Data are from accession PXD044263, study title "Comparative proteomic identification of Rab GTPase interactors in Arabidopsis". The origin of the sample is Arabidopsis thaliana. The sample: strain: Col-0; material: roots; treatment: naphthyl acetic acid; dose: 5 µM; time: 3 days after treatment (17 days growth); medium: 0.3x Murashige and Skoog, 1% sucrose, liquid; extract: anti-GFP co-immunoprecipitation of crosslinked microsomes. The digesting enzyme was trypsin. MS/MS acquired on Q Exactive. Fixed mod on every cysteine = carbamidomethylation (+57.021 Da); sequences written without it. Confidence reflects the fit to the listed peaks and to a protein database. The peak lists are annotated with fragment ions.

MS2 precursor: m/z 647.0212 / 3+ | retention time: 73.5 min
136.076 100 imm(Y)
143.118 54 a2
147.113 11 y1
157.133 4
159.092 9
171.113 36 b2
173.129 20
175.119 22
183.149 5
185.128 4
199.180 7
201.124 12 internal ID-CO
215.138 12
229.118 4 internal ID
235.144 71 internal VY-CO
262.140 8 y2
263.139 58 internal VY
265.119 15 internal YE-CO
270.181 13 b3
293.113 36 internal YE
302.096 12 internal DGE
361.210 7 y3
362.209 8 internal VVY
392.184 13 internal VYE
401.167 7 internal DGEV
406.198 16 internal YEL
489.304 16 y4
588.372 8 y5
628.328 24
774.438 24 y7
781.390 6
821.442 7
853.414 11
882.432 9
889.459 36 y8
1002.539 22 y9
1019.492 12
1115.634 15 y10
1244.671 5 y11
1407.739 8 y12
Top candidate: AVVYVYELIDGEVKVDK, probability 99%
Modifications: none; Formula: C90H143N19O28; Calculated mass: 1938.0350 Da; Precursor error: +3.5 ppm; Explained intensity: 80%; Protein match: Vacuolar protein sorting-associated protein 29 (VPS29, Q9STT2); Species: Arabidopsis thaliana; Observed mass: 1938.042 Da; Residues whose order the peaks leave open: A1-V2, Y4-V5, G11-E12